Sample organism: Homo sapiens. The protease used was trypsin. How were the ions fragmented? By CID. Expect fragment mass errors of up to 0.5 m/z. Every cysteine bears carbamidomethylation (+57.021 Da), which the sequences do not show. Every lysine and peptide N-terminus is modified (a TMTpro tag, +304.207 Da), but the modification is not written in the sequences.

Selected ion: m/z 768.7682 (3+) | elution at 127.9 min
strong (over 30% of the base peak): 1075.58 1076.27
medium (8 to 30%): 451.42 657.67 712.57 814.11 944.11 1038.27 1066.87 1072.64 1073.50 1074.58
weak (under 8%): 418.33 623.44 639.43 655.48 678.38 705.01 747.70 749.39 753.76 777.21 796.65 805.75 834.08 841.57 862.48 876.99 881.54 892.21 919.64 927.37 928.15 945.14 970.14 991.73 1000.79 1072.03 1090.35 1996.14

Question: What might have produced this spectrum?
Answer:
1. IMEAIELYREETAK [confident, 99%]

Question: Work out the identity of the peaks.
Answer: 418.33 b1, 451.42 y1, 623.44 y3, 657.67 y8++, 678.38 b3, 712.57 b9++, 749.39 b4, 777.21 b10++, 814.11 y11++, 841.57 b11++, 862.48 b5, 881.54 y5, 892.21 b12++, 944.11 y13++, 991.73 b6

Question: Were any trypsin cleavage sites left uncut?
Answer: n = 1; after R9.

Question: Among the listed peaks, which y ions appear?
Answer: y1, y3, y5, y8, y11 and y13.